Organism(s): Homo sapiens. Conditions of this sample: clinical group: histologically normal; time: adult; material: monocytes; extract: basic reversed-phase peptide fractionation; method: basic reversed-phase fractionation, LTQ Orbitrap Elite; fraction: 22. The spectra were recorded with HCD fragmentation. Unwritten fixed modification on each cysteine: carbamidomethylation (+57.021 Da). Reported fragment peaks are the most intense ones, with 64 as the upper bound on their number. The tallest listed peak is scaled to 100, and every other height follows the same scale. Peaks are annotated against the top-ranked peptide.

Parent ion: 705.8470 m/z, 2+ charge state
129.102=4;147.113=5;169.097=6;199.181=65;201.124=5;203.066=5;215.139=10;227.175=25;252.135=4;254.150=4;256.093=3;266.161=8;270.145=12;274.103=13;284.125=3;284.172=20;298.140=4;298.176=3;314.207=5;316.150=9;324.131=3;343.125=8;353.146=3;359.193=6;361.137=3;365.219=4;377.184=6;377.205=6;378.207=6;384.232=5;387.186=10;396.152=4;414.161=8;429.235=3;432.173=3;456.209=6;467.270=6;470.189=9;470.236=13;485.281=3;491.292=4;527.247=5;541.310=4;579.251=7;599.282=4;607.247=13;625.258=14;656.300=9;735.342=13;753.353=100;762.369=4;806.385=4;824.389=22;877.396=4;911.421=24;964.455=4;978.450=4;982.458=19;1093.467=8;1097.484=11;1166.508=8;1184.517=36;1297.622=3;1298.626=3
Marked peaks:
147.11	y1 +K
284.17	y2 +H
470.24	y4 +GE
599.28	y5 +E
656.30	y6 +G
753.35	y7 +P
377.18	y7++
824.39	y8 +A
911.42	y9 +S
982.46	y10 +A
1097.48	y11 +D
1184.52	y12 +S
227.18	b2 +IL
314.21	b3 +S
429.24	b4 +D
129.10	y1-H2O
266.16	y2-H2O
735.34	y7-H2O
806.39	y8-H2O
964.46	y10-H2O
1166.51	y12-H2O
199.18	a2
169.10	int. AP
201.12	int. LS
203.07	int. SD
256.09	int. SDA-H2O
274.10	int. SDA
284.13	int. PGE
298.14	int. LSD-H2O
316.15	int. LSD
324.13	int. GEH
361.14	int. SDAS
387.19	int. LSDA
470.19	int. PGEGE
607.25	int. PGEGEH
Suggested sequence: ILSDASAPGEGEHK (0.99)
PTMs: none
Formula: C59H95N17O23
Error: +0.5 ppm
Matched intensity: 76%
Bond coverage: 11 of 13
Protein: 5'-3' exoribonuclease 2 (XRN2, Q9H0D6)
Protein positions: 194-207
Species: Homo sapiens